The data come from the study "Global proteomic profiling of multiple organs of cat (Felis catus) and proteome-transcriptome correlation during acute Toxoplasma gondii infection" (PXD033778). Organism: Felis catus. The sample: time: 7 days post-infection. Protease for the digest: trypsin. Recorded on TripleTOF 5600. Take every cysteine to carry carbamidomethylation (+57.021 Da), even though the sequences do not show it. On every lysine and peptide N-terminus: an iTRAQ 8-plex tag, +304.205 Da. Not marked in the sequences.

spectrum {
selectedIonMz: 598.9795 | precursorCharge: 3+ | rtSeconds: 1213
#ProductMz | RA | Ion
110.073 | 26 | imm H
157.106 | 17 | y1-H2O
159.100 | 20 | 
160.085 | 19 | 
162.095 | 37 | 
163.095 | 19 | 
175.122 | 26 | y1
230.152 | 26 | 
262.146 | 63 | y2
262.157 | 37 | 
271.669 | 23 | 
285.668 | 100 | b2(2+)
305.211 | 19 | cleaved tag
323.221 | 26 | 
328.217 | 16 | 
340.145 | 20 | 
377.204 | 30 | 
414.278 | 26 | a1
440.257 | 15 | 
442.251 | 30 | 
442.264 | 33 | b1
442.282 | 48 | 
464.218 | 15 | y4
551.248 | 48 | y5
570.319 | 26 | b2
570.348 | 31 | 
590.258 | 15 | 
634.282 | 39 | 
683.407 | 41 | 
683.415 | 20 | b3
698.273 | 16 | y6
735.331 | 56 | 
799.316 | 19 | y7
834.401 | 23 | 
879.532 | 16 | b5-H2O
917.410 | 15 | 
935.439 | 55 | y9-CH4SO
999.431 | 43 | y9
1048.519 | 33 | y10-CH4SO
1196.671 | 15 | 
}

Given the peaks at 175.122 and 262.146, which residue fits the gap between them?
With a residue mass of 87.032, serine (S) matches the gap of 87.024.

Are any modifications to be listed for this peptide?
Yes, namely oxidation on M8.

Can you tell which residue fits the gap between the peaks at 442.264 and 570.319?
A residue mass of 128.059, that of glutamine (Q), matches the observed gap of 128.055.

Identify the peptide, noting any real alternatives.
HQLITVTM[Oxidation]SSDSR (prob. 99%)

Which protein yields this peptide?
Dihydrolipoamide acetyltransferase component of pyruvate dehydrogenase complex (PDHX, A0ABI7YLK9), residues 520 to 532.